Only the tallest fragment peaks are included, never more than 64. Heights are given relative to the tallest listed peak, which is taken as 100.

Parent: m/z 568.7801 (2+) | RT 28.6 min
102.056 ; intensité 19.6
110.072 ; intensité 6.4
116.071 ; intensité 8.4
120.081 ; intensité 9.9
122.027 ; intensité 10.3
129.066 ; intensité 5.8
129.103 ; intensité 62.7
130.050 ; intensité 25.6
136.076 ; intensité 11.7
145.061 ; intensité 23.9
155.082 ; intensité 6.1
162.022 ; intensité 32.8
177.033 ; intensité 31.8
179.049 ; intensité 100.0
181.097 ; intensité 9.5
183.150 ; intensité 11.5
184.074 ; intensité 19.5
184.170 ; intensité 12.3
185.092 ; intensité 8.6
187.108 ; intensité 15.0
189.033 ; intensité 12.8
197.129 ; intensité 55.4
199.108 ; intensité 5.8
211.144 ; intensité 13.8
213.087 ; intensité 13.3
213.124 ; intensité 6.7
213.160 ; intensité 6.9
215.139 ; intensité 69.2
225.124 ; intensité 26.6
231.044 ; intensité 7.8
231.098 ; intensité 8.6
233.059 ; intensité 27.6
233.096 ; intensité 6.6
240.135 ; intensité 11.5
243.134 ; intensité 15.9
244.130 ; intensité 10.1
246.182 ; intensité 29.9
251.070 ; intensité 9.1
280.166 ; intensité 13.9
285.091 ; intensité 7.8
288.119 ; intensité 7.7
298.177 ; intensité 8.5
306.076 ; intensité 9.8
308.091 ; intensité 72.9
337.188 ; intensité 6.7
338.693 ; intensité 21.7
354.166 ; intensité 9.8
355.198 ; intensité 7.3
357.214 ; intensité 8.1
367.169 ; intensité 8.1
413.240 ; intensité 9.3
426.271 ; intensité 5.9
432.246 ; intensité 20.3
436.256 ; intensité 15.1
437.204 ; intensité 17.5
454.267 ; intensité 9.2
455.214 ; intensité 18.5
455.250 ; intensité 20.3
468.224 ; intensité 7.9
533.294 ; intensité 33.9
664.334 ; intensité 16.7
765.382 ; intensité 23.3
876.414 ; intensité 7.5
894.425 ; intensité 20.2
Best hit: ELETMTGEKV, confident
Theoretical neutral mass: 1135.5431 Da | Precursor error: +2.2 ppm | Precursor neutral mass: 1135.546 Da | Order taken from the database: E1-L2, G7-E8, K9-V10
Peak identities: 246.182 = y2, 432.246 = y4, 533.294 = y5, 664.334 = y6, 765.382 = y7, 894.425 = y8, 243.134 = b2, 357.214 = y3-18, 876.414 = y8-18, 225.124 = b2-18, 354.166 = b3-18, 455.214 = b4-18, 102.056 = a1, 215.139 = a2, 288.119 = TGE internal

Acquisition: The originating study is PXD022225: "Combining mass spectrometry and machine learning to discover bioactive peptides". Sample species: Mus musculus. Sample details: material: liver; strain: C57BL/KS; genotype: Lepr db/+; health: lean control; time: age 15 weeks. The peptides under study were measured in the absence of a protease digestion step. Peptides were fragmented with HCD.